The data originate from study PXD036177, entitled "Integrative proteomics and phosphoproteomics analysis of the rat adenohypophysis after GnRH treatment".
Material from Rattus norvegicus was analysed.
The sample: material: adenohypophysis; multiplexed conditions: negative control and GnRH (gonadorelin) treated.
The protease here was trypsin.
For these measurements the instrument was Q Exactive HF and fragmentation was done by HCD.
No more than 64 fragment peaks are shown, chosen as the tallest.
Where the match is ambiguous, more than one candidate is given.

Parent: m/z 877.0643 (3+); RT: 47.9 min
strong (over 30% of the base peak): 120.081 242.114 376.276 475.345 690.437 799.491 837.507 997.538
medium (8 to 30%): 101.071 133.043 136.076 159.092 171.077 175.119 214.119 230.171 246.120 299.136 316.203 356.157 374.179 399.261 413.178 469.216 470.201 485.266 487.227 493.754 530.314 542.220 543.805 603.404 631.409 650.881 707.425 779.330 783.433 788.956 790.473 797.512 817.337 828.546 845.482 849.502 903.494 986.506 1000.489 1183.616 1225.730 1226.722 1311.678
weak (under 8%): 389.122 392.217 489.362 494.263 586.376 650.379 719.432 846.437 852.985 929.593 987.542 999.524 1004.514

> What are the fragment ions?
376.276: y1, 475.345: y2, 603.404: y3, 690.437: y4, 837.507: y5, 997.538: y6, 1183.616: y7, 1311.678: y8, 1000.489: y15²⁺, 171.077: b2, 242.114: b3, 299.136: b4, 356.157: b5, 413.178: b6, 470.201: b7, 586.376: y3-NH3, 214.119: a3, 542.220: int(PTGGND), 101.071: imm(Q), 120.081: imm(F), 133.043: imm(C(cam)), 159.092: imm(W), 230.171: tag ion

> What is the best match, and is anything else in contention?
(ac)-AGAGGGGC(cam)PTGGNDFQWC(cam)FSQVK(tmt) (prob. 99%)

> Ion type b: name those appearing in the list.
b2, b3, b4, b5, b6 and b7.

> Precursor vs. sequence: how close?
theoretical_mz=877.0636; error=+0.8 ppm.